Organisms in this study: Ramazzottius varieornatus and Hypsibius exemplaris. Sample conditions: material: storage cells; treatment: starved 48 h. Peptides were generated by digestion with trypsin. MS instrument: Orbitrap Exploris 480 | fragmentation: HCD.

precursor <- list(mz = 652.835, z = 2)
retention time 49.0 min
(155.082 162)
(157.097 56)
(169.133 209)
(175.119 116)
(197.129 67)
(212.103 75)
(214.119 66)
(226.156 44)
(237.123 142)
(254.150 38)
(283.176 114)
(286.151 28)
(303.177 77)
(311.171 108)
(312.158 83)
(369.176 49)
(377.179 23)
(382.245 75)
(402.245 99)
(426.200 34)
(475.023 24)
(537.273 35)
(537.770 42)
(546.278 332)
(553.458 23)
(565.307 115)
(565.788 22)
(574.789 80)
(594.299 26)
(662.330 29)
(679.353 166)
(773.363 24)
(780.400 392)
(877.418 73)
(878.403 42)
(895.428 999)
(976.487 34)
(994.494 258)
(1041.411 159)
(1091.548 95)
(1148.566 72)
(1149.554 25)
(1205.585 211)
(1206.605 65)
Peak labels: y1 +R 175.119, y2 +Q 303.177, y3 +V 402.245, y4 +Y 565.307, y5 +N 679.353, y6 +T 780.400, y7 +D 895.428, y8 +V 994.494, y9 +P 1091.548, y9^2 546.278, y10 +G 1148.566, y10^2 574.789, y11 +G 1205.585, b2 +VG 157.097, b3 +G 214.119, b4 +P 311.171, y2-NH3 286.151, y5-NH3 662.330, y7-H2O 877.418, y7-NH3 878.403, y8-H2O 976.487, y9-H2O^2 537.273, y9-NH3^2 537.770, y10-H2O^2 565.788, y11-H2O^2 594.299, a4 283.176, int GP 155.082, int PV-CO 169.133, int PV 197.129, int GGP 212.103, int GPV 254.150, int PVD 312.158, int GPVD 369.176, int NYV 377.179
Best candidate: VGGPVDTNYVQR
Probability: 0.99
Also possible: none in contention
Modified residues: none; Elemental formula: C56H89N17O19; Theoretical neutral mass: 1303.6521 Da; Intensity explained: 88%; Bond coverage: 11 of 11; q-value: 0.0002; Neutral mass: 1303.655 Da; Order taken from the database: none